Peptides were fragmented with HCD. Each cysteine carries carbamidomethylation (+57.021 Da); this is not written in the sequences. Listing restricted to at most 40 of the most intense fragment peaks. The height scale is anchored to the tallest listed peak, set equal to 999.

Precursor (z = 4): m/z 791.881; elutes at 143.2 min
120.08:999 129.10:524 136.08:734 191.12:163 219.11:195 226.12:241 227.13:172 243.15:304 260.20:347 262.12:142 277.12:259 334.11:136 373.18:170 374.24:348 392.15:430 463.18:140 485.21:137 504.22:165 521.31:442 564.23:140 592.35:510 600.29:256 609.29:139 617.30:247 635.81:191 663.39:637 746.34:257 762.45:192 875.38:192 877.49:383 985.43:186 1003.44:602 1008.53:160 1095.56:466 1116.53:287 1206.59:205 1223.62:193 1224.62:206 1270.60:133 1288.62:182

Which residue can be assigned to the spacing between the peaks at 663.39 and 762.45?
A residue mass of 99.07, that of valine (V), matches the observed gap of 99.06.

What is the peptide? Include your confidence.
VGTDMLEEQITAFEDYVQSMDVAAFNKI
Certainty: very strong
Next best: none

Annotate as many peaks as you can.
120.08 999 imm(F)
129.10 524 a2
136.08 734 imm(Y)
191.12 163 internal AF-28
219.11 195 internal AF
226.12 241 ?
227.13 172 ?
243.15 304 internal NK
260.20 347 y2
262.12 142 internal FN
277.12 259 internal FE
334.11 136 internal SMD
373.18 170 ?
374.24 348 y3
392.15 430 internal FED
463.18 140 internal AFED
485.21 137 ?
504.22 165 b5
521.31 442 y4
564.23 140 ?
592.35 510 y5
600.29 256 ?
609.29 139 ?
617.30 247 b6
635.81 191 ?
663.39 637 y6
746.34 257 b7
762.45 192 y7
875.38 192 b8
877.49 383 y8
985.43 186 b9-18
1003.44 602 b9
1008.53 160 y9
1095.56 466 y10
1116.53 287 b10
1206.59 205 y11-17
1223.62 193 y11
1224.62 206 y11 M+1
1270.60 133 b12-18
1288.62 182 b12